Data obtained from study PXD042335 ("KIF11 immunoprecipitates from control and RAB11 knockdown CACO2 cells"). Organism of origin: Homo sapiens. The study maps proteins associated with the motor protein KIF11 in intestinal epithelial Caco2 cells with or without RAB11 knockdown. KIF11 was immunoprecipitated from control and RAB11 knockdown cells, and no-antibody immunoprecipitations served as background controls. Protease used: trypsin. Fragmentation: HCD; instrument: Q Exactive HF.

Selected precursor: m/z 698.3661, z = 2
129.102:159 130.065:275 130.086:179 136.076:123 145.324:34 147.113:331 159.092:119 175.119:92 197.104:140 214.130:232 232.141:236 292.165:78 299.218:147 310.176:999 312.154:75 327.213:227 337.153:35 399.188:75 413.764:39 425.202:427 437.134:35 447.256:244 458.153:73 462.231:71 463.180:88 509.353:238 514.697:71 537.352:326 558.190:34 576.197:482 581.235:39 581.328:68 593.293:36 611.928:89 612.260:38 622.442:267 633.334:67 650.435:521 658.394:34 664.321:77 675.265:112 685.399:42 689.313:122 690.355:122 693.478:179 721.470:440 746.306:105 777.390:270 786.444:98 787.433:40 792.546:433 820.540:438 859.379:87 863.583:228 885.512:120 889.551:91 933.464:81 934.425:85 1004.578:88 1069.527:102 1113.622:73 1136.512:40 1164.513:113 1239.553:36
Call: GRLPLLAVC[+47.9847]DYK, high
Elemental formula: C61H102N16O19S; Calculated mass: 1394.7228 Da; Precursor error: -3.7 ppm; Explained intensity: 65%; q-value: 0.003; Protein match: Plectin (PLEC, Q15149); Protein's organism: Homo sapiens; Order taken from the database: G1-R2, P4-L5
Peak labels: 147.113 -> y1 +K, 310.176 -> y2 +Y, 425.202 -> y3 +D, 576.197 -> y4 +C[+47.9847], 675.265 -> y5 +V, 746.306 -> y6 +A, 859.379 -> y7 +L, 1069.527 -> y9 +PL, 214.130 -> b2 +GR, 327.213 -> b3 +L, 537.352 -> b5 +PL, 650.435 -> b6 +L, 721.470 -> b7 +A, 820.540 -> b8 +V, 129.102 -> y1-H2O, 130.086 -> y1-NH3, 292.165 -> y2-H2O, 558.190 -> y4-H2O, 197.104 -> b2-NH3, 299.218 -> a3, 509.353 -> a5, 622.442 -> a6, 693.478 -> a7, 792.546 -> a8, 437.134 -> internal AVC[+47.9847]D, 136.076 -> imm. Y